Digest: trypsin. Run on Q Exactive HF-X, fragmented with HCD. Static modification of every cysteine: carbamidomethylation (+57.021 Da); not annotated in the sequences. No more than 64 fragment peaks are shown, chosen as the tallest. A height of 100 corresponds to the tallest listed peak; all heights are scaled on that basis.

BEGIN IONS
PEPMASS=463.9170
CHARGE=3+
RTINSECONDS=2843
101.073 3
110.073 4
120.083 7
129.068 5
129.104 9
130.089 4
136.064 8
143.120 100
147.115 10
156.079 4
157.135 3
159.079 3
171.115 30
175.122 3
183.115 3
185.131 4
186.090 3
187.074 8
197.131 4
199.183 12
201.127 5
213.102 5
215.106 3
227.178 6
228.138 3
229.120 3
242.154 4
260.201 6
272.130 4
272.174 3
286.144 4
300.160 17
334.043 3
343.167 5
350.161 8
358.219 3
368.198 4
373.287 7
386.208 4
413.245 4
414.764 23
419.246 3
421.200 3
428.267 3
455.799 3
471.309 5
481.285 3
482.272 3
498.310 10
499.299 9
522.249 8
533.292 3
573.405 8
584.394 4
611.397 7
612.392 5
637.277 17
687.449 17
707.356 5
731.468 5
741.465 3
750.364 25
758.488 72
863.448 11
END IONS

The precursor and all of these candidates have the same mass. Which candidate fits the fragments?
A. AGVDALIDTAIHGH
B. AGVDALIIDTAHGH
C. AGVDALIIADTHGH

Result: B, AGVDALIIDTAHGH. Per candidate, the matched b and y ions number 8 for A, 11 for B and 9 for C.

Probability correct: 0.99
What each peak is:
101.07: a2
110.07: H immonium
129.07: b2
156.08: y1
213.10: y2
228.14: b3
343.17: b4
350.16: y3
421.20: y4
522.25: y5
637.28: y6
750.36: y7
863.45: y8